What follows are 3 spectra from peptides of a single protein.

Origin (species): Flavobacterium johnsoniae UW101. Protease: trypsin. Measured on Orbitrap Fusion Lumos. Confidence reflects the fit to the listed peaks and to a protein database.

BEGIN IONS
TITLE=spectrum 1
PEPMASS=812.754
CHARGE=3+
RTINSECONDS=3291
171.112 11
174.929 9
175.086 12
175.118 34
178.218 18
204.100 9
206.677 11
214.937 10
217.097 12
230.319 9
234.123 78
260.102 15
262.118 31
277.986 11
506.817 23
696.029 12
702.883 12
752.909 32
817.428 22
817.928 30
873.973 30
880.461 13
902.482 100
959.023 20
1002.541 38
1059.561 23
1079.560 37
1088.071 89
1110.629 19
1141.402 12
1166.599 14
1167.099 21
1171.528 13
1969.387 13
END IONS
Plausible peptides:
- NFGNSLGLETFEDEIRNVIIR [very strong]
Assigned peaks: 171.112 [int(LG)] | 175.118 [y1] | 234.123 [a2] | 262.118 [b2] | 506.817 [y8^2] | 752.909 [y12^2] | 817.428 [y13^2] | 817.928 [y13^2 M+1] | 873.973 [y14^2] | 902.482 [y15^2] | 959.023 [y16^2] | 1002.541 [y17^2] | 1059.561 [y18^2] | 1079.560 [y19-NH3^2] | 1088.071 [y19^2] | 1110.629 [y9-NH3]

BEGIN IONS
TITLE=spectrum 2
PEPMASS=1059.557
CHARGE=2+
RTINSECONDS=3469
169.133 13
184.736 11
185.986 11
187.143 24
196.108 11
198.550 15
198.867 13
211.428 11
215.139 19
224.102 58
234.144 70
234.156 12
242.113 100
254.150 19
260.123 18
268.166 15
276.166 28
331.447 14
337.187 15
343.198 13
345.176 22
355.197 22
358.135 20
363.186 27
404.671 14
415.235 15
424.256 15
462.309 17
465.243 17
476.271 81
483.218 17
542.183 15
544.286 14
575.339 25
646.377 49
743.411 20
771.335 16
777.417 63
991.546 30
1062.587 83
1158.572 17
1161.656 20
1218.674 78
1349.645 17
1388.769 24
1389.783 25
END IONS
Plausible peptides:
- GTTLGADNGLGVATIMAVLESK [very strong]
Assigned peaks: 187.143 [int(TL-CO)] | 215.139 [int(TL)] | 234.144 [y2] | 242.113 [b3-H2O] | 260.123 [b3] | 343.198 [int(TLGA)] | 345.176 [y3-H2O] | 355.197 [b4-H2O] | 358.135 [int(GADN)] | 363.186 [y3] | 415.235 [int(IMAV)] | 476.271 [y4] | 575.339 [y5] | 646.377 [y6] | 743.411 [y15-NH3^2] | 777.417 [y7] | 991.546 [y9] | 1062.587 [y10] | 1161.656 [y11] | 1218.674 [y12] | 1388.769 [y14] | 1389.783 [y14 M+1]

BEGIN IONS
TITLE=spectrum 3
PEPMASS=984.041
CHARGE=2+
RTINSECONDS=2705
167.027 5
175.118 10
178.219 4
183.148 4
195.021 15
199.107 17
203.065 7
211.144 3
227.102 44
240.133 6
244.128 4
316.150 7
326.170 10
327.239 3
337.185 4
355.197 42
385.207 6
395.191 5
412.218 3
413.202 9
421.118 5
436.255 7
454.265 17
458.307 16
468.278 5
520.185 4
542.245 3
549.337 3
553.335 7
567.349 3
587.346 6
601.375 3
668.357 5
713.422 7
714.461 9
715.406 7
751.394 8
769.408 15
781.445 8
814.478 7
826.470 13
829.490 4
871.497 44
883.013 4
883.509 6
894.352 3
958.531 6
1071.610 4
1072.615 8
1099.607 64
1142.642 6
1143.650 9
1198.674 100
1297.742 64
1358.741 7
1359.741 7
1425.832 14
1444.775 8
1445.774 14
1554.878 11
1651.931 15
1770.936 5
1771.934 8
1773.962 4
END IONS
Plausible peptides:
- SDLPEKVVDLGVQEGIIR [very strong]
Assigned peaks: 175.118 [y1] | 183.148 [int(LP-CO)] | 199.107 [int(PE-CO)] | 203.065 [b2] | 211.144 [int(LP)] | 227.102 [int(PE)] | 316.150 [b3] | 326.170 [int(DLP)] | 327.239 [int(KVV)] | 337.185 [int(PEK-H2O)] | 355.197 [int(PEK)] | 385.207 [a4] | 395.191 [b4-H2O] | 413.202 [b4] | 454.265 [int(PEKV)] | 458.307 [y4] | 468.278 [int(LPEK)] | 542.245 [b5] | 553.335 [int(PEKVV)] | 587.346 [y5] | 668.357 [int(PEKVVD)] | 713.422 [y13^2] | 715.406 [y6] | 751.394 [b7-H2O] | 769.408 [b7] | 814.478 [y7] | 826.470 [y15^2] | 871.497 [y8] | 883.013 [y16^2] | 883.509 [y16^2 M+1] | 1099.607 [y10] | 1198.674 [y11] | 1297.742 [y12] | 1425.832 [y13] | 1554.878 [y14] | 1651.931 [y15]

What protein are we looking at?
Cytosol non-specific dipeptidase (Fjoh_2400, A5FH86).

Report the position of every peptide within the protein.
NFGNSLGLETFEDEIRNVIIR (39-59), GTTLGADNGLGVATIMAVLESK (110-131), SDLPEKVVDLGVQEGIIR (306-323).

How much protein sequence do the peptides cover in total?
61 of 486 amino acid residues (13%).